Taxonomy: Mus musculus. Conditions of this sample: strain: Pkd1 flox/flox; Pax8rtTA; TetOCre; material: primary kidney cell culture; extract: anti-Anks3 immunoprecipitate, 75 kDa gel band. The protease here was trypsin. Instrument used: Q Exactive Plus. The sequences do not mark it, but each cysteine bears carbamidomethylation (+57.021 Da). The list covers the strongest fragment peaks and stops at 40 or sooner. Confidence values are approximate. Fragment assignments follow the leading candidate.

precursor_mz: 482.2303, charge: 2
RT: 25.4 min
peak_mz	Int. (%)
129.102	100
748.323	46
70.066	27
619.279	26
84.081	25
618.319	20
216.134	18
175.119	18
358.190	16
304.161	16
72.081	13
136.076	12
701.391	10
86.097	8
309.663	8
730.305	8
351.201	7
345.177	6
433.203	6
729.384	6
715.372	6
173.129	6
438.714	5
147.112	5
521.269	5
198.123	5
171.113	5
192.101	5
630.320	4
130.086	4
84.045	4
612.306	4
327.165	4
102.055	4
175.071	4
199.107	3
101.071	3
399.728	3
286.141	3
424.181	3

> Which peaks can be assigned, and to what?
175.119 (y1+), 304.161 (y2+), 433.203 (y3+), 619.279 (y4+), 748.323 (y5+), 438.714 (y6++), 216.134 (b2+), 345.177 (b3+), 198.123 (b2-H2O+), 199.107 (b2-NH3+), 327.165 (b3-H2O+), 84.045 (Imm-E-H2O), 84.081 (Imm-K-NH3), 102.055 (Imm-E)

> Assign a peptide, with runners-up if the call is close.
{"SKEWEER": "confident"}